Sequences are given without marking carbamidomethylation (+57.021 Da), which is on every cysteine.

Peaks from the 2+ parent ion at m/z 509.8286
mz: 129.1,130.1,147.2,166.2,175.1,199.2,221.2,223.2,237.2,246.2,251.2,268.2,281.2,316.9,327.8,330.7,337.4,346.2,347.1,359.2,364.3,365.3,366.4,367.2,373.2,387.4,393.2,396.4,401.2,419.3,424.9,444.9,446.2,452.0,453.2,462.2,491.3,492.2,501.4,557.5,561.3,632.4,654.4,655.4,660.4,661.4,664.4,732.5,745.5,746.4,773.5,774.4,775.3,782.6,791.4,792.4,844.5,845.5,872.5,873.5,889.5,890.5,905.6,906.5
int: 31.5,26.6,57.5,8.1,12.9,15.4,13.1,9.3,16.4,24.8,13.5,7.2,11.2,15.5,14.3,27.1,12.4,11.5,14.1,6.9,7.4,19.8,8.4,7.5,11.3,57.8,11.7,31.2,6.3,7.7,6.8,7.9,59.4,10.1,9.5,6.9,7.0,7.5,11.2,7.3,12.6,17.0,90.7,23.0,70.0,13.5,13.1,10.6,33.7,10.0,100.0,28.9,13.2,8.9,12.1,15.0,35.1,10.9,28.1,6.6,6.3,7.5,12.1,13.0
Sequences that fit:
- VHRPAVLVK	90%
Elemental formula: C47H83N15O10; Theoretical neutral mass: 1017.6447 Da; Precursor error: -2.0 ppm; Bonds covered: 6 of 8; From protein: Dihydroorotate dehydrogenase (quinone), mitochondrial (DHODH, Q02127); Precursor neutral mass: 1017.643 Da; Order taken from the database: V1-H2, P4-A5
Labelled peaks:
ion	m/z
y_1	147.2
y_2	246.2
y_3	359.2
y_7	782.6
b_2	237.2
b_3	393.2
b_5	561.3
b_6	660.4
b_7	773.5
b_7++	387.4
b_8	872.5
y_1-H2O	129.1
a_3	365.3
a_4	462.2
a_6	632.4
b_6 isotope	661.4
b_7 isotope	774.4
b_8 isotope	873.5

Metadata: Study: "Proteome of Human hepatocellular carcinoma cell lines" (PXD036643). The sample originates from Homo sapiens. Recorded for this sample: run type: fraction series; strain: HCCLM3; material: cultured cells; health: hepatocellular carcinoma; medium: DMEM with 10% fetal bovine serum; extract: whole-cell lysate tryptic peptides, high-pH reversed-phase fractionated; fraction: 5. The digesting enzyme was trypsin. Note that the data were acquired on Q Exactive HF with HCD fragmentation. Fragment m/z values are accurate only to about 0.5.